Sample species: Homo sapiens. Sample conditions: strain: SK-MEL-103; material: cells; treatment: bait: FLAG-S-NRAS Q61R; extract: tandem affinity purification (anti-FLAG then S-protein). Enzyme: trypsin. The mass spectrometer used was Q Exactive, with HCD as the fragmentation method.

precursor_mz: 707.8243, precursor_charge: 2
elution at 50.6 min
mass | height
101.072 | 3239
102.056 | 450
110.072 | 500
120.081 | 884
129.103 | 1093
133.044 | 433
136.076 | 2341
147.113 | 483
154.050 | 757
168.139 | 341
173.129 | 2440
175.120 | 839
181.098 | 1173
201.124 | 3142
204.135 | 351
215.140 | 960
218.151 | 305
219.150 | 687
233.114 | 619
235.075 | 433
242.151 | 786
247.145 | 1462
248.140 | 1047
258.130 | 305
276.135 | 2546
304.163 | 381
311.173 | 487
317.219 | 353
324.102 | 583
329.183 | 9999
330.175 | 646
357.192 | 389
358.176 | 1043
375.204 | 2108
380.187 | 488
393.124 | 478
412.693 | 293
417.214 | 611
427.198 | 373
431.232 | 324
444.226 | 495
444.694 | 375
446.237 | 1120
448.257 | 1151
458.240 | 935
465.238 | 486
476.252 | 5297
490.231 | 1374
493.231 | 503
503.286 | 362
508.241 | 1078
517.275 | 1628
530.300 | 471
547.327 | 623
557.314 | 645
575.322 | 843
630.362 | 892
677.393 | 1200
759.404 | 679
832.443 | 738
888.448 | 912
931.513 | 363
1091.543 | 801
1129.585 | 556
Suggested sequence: YC[Carbamidomethyl]C[Carbamidomethyl]VSELGELGK, strong, 90%
Modifications: carbamidomethylation on C2 and carbamidomethylation on C3
Share of listed intensity explained: 12%
Bonds covered: 7 of 11
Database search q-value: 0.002
Protein's organism: Homo sapiens
Neutral mass: 1413.634 Da
Residues whose order the peaks leave open: Y1-C2, S5-L7, G8-E9
Identified fragments:
  102.056 imm E
  129.103 y1-H2O
  133.044 imm C(cam)
  136.076 imm Y
  147.113 y1
  204.135 y2
  317.219 y3
  324.102 b2
  503.286 y5
  832.443 y8
  931.513 y9
  1091.543 y10